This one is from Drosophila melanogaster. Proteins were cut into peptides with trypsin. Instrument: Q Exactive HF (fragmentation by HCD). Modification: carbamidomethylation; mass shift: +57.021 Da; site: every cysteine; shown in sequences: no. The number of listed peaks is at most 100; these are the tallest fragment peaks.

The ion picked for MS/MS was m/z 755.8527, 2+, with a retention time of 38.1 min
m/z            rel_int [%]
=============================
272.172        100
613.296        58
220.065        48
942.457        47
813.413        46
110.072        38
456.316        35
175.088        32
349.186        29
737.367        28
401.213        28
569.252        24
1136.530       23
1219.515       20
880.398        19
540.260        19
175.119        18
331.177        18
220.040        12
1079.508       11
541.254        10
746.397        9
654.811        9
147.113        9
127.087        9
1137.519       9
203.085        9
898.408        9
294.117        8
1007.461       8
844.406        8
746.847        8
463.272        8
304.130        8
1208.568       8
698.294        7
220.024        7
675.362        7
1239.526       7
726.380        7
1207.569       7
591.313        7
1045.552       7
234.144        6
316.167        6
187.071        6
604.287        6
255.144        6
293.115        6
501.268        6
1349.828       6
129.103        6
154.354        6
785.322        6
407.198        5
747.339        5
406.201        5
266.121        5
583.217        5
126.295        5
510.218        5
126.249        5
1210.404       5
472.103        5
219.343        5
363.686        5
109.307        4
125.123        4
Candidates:
* AMTAGHESLPDEPR (prob. 99%)
Modified residues: none; Formula: C62H99N19O23S; Mass error: +1.8 ppm; Explained intensity: 59%; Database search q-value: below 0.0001; Protein: Titin (sls, Q9I7U4); Location: 18075-18088; Taxon: Drosophila melanogaster; Precursor neutral mass: 1509.691 Da
What each peak is: imm H (110.072), a2 (175.088), y1 (175.119), b2 (203.085), y2-NH3 (255.144), y2 (272.172), b3 (304.130), y3 (401.213), y9²⁺ (540.260), a6 (541.254), b6 (569.252), y11²⁺ (604.287), y5 (613.296), y12²⁺ (654.811), b7 (698.294), y6 (726.380), parent-H2O²⁺ (746.847), parent-NH3²⁺ (747.339), b8 (785.322), y7 (813.413), b9-H2O (880.398), b9 (898.408), y8 (942.457), y9 (1079.508), y10 (1136.530), y11 (1207.569), y11+i (1208.568), b12 (1239.526)